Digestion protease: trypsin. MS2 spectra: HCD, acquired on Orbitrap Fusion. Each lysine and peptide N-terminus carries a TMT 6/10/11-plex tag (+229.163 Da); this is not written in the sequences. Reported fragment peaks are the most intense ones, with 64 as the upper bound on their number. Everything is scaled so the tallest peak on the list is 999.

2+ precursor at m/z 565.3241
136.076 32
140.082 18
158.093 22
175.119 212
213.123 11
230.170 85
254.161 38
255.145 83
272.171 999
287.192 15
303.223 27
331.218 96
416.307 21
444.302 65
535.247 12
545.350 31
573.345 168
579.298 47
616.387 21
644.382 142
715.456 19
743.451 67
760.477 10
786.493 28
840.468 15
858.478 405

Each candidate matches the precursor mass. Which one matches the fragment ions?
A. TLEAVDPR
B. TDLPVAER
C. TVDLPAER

A
How many b and y ions does each candidate match? 8 for A, 2 for B and 2 for C.

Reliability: 0.99
Ions assigned:
m/z 158.093: y1-NH3
m/z 175.119: y1
m/z 230.170: cleaved tag
m/z 254.161: y2-H2O
m/z 255.145: y2-NH3
m/z 272.171: y2
m/z 303.223: a1
m/z 331.218: b1
m/z 416.307: a2
m/z 444.302: b2
m/z 545.350: a3
m/z 573.345: b3
m/z 616.387: a4
m/z 644.382: b4
m/z 715.456: a5
m/z 743.451: b5
m/z 840.468: b6-H2O
m/z 858.478: b6